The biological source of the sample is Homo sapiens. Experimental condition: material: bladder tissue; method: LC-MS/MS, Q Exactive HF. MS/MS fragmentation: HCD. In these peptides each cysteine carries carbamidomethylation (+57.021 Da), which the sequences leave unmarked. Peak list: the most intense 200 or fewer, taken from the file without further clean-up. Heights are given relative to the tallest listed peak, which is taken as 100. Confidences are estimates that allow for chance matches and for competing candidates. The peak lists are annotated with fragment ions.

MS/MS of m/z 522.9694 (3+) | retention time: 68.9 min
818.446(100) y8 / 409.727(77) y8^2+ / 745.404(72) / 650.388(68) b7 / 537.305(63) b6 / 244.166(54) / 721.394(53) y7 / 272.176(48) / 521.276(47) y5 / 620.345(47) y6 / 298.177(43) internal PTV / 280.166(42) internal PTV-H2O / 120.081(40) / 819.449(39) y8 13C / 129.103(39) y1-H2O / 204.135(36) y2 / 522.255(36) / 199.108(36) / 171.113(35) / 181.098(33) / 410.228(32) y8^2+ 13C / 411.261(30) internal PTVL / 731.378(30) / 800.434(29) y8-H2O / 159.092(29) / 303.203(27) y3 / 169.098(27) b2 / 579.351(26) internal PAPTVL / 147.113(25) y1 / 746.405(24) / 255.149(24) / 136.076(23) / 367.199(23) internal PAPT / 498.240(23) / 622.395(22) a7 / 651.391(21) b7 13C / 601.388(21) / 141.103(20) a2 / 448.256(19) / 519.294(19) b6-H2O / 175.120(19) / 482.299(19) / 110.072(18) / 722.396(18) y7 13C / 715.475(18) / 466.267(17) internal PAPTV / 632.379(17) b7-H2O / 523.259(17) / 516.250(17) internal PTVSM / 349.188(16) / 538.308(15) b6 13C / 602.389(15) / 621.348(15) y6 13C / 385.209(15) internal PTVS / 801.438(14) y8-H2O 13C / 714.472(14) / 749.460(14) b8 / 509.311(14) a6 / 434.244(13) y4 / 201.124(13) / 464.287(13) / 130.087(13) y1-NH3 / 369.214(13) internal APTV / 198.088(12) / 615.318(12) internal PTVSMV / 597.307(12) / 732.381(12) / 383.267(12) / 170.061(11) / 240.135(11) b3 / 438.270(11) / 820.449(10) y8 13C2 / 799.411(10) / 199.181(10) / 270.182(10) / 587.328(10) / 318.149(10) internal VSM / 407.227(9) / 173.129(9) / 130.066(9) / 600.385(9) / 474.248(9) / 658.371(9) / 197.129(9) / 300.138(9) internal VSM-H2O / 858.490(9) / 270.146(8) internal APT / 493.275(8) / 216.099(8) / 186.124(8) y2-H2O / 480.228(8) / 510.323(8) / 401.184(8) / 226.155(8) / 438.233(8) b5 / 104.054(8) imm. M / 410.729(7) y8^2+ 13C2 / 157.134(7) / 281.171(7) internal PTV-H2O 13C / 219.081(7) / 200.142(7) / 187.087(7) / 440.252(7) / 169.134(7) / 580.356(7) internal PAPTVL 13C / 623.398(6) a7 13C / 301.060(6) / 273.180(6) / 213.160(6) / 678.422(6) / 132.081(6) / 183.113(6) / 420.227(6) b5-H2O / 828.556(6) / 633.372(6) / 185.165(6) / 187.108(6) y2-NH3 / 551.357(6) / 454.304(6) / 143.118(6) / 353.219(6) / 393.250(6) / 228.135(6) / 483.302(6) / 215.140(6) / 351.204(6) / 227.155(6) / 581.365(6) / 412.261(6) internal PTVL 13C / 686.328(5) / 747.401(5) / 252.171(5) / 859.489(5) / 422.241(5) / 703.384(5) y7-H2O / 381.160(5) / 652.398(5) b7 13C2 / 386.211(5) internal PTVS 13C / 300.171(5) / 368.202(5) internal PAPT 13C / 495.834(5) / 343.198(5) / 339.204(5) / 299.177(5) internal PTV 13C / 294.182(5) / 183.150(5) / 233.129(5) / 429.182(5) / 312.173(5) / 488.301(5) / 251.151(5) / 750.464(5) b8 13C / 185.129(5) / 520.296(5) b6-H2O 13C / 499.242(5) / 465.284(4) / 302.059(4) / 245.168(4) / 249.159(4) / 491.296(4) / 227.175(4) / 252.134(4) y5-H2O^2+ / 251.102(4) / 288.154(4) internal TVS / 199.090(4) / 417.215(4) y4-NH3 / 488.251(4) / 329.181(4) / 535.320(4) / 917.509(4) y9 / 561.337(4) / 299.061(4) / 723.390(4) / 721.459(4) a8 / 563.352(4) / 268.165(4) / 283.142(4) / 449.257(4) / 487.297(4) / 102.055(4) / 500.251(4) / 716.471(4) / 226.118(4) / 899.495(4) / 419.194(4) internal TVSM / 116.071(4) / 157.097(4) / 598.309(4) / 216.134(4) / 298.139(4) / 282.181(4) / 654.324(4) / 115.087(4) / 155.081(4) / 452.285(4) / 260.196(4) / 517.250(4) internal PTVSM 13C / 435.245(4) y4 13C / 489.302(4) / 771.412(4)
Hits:
1. APAPTVLVPTVSMVGK [0.99]
Modifications: none; Chemical formula: C71H123N17O20S; Calculated monoisotopic mass: 1565.8851 Da; Explained intensity: 50%; Bonds covered: 13 of 15; From protein: RNA-binding protein 25 (RBM25, P49756); Residues: 48-63